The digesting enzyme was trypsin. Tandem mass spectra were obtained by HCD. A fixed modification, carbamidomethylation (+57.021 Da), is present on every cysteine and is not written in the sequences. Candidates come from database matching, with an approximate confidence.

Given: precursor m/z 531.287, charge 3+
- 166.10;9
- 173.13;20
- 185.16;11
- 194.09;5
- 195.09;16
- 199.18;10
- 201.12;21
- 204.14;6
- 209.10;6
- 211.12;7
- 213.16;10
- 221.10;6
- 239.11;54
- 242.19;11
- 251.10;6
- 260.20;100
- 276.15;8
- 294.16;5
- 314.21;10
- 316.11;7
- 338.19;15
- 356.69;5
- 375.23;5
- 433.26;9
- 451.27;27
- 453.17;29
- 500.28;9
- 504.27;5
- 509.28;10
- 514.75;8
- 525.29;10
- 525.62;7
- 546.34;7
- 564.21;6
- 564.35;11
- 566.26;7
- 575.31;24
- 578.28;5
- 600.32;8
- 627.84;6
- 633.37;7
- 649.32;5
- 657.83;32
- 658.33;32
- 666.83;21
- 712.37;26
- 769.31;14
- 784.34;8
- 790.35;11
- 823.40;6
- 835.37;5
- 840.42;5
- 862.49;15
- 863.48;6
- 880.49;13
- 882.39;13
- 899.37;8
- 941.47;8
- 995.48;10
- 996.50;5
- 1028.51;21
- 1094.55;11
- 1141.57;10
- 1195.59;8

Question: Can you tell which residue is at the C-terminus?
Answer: Lysine (K)

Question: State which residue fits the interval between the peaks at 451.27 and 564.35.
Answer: The gap amounts to 113.08; the matching residue is leucine or isoleucine (L/I) at residue mass 113.08.

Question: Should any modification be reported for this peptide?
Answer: No.

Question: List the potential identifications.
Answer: {"HTVLISTQHAEDIK": "99%"}

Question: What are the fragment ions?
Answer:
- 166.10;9 [unknown]
- 173.13;20 [int. TV-CO]
- 185.16;11 [int. VL-CO]
- 194.09;5 [unknown]
- 195.09;16 [unknown]
- 199.18;10 [unknown]
- 201.12;21 [int. TV]
- 204.14;6 [unknown]
- 209.10;6 [int. HA]
- 211.12;7 [a2]
- 213.16;10 [int. VL]
- 221.10;6 [b2-H2O]
- 239.11;54 [b2]
- 242.19;11 [y2-H2O]
- 251.10;6 [unknown]
- 260.20;100 [y2]
- 276.15;8 [unknown]
- 294.16;5 [unknown]
- 314.21;10 [int. TVL]
- 316.11;7 [int. AED]
- 338.19;15 [b3]
- 356.69;5 [y6++]
- 375.23;5 [y3]
- 433.26;9 [b4-H2O]
- 451.27;27 [b4]
- 453.17;29 [int. HAED]
- 500.28;9 [b9-H2O++]
- 504.27;5 [y4]
- 509.28;10 [b9++]
- 514.75;8 [y9++]
- 525.29;10 [unknown]
- 525.62;7 [precursor-NH3+++]
- 546.34;7 [b5-H2O]
- 564.21;6 [unknown]
- 564.35;11 [b5]
- 566.26;7 [unknown]
- 575.31;24 [y5]
- 578.28;5 [unknown]
- 600.32;8 [b11-H2O++]
- 627.84;6 [y11++]
- 633.37;7 [b6-H2O]
- 649.32;5 [unknown]
- 657.83;32 [b12-H2O++]
- 658.33;32 [b12-NH3++]
- 666.83;21 [b12++]
- 712.37;26 [y6]
- 769.31;14 [unknown]
- 784.34;8 [unknown]
- 790.35;11 [unknown]
- 823.40;6 [y7-NH3]
- 835.37;5 [unknown]
- 840.42;5 [y7]
- 862.49;15 [b8-H2O]
- 863.48;6 [unknown]
- 880.49;13 [b8]
- 882.39;13 [unknown]
- 899.37;8 [unknown]
- 941.47;8 [y8]
- 995.48;10 [unknown]
- 996.50;5 [unknown]
- 1028.51;21 [y9]
- 1094.55;11 [unknown]
- 1141.57;10 [unknown]
- 1195.59;8 [unknown]

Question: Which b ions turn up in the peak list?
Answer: b2, b3, b4, b5, b8, b9 and b12.